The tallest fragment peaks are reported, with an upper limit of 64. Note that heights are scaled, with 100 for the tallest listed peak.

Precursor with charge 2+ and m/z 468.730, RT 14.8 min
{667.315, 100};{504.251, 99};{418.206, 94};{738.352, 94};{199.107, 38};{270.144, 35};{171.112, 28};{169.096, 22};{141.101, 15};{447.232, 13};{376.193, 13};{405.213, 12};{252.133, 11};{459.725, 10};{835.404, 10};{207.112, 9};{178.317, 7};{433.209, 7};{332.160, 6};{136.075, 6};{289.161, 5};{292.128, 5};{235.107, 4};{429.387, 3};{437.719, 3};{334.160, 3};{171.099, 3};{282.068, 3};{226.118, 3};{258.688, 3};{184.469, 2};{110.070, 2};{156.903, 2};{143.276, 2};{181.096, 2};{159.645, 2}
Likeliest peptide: TPAYGASGGR
Probability: 0.99
Bond coverage: 7 of 9 | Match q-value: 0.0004 | Residues the ladder does not order: G8-R10
Marked peaks: {"Y immonium": 136.075, "int(PA-CO)": 141.101, "int(PA)": 169.096, "a2": 171.112, "b2-H2O": 181.096, "b2": 199.107, "int(AY-CO)": 207.112, "int(AY)": 235.107, "b3-H2O": 252.133, "b3": 270.144, "y3": 289.161, "int(AYG)": 292.128, "int(PAY)": 332.160, "y7²⁺": 334.160, "y4": 376.193, "a4": 405.213, "y9²⁺": 418.206, "b4": 433.209, "y5": 447.232, "parent-H2O²⁺": 459.725, "y6": 504.251, "y7": 667.315, "y8": 738.352, "y9": 835.404}

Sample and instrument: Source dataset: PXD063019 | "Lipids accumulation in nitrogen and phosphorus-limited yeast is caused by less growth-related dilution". Organisms in this study: Yarrowia lipolytica and Rhodotorula toruloides. The study tests whether lipid accumulation in nitrogen- or phosphorus-limited oleaginous yeasts comes from higher lipid biosynthetic flux or from less dilution by growth, using 13C-glucose tracing and quantitative proteomics in Rhodotorula toruloides and Yarrowia lipolytica. These runs are label-free, absolute-quantification proteomics of R. toruloides lysate spiked with the UPS2 standard and fractionated by reverse-phase HPLC. The sample: strain: IFO0880; material: cells; method: label-free data-dependent acquisition, Orbitrap Fusion Lumos. Peptides were generated by digestion with trypsin. The fragments were produced by HCD.